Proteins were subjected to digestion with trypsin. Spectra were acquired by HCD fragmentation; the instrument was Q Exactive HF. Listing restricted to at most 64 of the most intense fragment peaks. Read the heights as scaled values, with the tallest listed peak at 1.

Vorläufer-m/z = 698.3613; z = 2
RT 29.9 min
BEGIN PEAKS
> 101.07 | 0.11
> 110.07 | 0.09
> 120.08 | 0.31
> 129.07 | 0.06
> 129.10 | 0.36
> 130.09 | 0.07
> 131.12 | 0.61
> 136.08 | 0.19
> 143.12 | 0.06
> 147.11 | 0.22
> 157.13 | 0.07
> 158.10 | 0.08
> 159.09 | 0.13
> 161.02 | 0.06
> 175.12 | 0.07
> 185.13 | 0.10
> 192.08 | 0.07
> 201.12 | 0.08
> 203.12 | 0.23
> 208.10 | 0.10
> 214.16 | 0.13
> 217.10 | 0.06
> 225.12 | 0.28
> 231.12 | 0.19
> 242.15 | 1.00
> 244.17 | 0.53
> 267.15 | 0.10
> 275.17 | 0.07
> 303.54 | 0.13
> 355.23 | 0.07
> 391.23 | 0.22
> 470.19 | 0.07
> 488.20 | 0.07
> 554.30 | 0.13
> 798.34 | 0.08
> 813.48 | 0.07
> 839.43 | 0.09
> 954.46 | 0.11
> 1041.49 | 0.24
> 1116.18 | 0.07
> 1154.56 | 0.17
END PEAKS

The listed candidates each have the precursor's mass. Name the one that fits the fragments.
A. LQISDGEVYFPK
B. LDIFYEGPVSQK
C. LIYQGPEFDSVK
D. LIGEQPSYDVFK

The answer is LQISDGEVYFPK, option A.

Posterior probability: 99%
Peak labels:
- y1 +K, 147.11
- y2 +P, 244.17
- y3 +F, 391.23
- y4 +Y, 554.30
- y7 +GEV, 839.43
- y8 +D, 954.46
- y9 +S, 1041.49
- y10 +I, 1154.56
- b2 +LQ, 242.15
- b3 +I, 355.23
- y1-H2O, 129.10
- y1-NH3, 130.09
- b2-NH3, 225.12
- a2, 214.16
- int(IS), 201.12
- immonium Q, 101.07
- immonium F, 120.08
- immonium Y, 136.08